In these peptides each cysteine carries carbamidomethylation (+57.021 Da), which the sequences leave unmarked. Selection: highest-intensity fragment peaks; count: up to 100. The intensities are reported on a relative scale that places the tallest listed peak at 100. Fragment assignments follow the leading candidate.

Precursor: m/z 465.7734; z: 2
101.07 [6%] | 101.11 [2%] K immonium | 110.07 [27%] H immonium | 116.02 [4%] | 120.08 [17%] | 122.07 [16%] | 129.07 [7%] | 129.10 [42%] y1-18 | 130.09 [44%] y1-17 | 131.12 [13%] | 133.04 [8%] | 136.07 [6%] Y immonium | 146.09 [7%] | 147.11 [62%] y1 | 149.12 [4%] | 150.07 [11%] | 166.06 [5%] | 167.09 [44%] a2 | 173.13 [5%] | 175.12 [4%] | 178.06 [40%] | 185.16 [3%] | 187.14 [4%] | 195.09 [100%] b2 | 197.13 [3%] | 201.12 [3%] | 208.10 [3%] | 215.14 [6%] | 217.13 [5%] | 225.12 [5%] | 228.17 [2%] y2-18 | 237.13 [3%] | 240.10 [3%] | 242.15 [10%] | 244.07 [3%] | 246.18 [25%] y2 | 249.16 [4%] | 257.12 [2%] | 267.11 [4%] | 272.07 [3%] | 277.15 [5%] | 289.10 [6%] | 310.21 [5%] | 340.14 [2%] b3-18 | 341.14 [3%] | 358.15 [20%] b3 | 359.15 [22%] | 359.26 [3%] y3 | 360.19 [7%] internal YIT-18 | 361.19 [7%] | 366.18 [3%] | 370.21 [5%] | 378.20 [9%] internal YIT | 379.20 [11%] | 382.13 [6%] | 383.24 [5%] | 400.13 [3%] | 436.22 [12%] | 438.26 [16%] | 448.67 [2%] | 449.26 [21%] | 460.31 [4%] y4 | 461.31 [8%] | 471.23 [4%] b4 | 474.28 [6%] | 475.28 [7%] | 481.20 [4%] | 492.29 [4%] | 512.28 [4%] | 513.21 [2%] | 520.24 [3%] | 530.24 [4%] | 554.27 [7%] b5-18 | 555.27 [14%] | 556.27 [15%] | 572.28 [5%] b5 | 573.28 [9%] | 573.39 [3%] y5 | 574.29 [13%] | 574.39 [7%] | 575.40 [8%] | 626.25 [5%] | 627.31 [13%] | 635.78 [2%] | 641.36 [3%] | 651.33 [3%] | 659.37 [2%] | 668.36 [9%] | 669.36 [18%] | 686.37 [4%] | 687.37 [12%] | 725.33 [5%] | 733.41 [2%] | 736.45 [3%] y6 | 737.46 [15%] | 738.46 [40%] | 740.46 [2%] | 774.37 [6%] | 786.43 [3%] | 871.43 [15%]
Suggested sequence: GHYITIVK, probability 0.99
PTMs: none; Chemical formula: C44H71N11O11; Calculated monoisotopic mass: 929.5335 Da; Precursor error: -1.3 ppm; Backbone bonds with an ion: 6 of 7; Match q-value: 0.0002; Protein's organism: Homo sapiens; Precursor neutral mass: 929.532 Da

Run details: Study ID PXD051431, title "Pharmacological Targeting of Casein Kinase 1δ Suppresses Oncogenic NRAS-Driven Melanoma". The sample is from Homo sapiens. Conditions of this sample: material: cells; treatment: bait: FLAG-S-USP46; extract: tandem affinity purification (anti-FLAG then S-protein). Digested with trypsin. Spectra were recorded on Q Exactive using HCD fragmentation.